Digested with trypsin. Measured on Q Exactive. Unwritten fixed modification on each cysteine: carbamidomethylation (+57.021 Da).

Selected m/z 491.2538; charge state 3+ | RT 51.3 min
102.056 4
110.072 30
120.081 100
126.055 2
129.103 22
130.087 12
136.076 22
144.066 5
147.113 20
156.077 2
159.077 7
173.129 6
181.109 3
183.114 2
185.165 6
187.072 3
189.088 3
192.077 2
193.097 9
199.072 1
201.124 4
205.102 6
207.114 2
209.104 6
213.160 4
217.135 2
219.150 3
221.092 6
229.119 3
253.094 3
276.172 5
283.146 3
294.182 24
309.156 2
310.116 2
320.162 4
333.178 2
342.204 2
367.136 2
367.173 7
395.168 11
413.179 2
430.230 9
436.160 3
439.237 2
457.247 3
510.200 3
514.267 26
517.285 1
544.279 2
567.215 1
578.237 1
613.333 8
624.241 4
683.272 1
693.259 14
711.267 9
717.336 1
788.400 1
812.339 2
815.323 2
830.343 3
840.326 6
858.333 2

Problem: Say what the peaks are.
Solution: 147.11 -> y1+ +K; 333.18 -> y3+ +GE; 430.23 -> y4+ +P; 544.28 -> y5+ +N; 788.40 -> y7+ +PF; 213.16 -> b2+ +LV; 342.20 -> b3+ +E; 129.10 -> y1-H2O+; 130.09 -> y1-NH3+; 185.17 -> a2+; 102.06 -> imm. E; 120.08 -> imm. F

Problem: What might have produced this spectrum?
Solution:
#1 LVEVENPFNPGEK 99%
Likely co-fragmented peptide: DAAHDGGSFVGYFK (3+), giving 187.07 -> b2+; 294.18 -> y2+; 395.17 -> b4+; 457.25 -> y3+; 510.20 -> b5+; 514.27 -> y4+; 567.22 -> b6+; 613.33 -> y5+; 624.24 -> b7+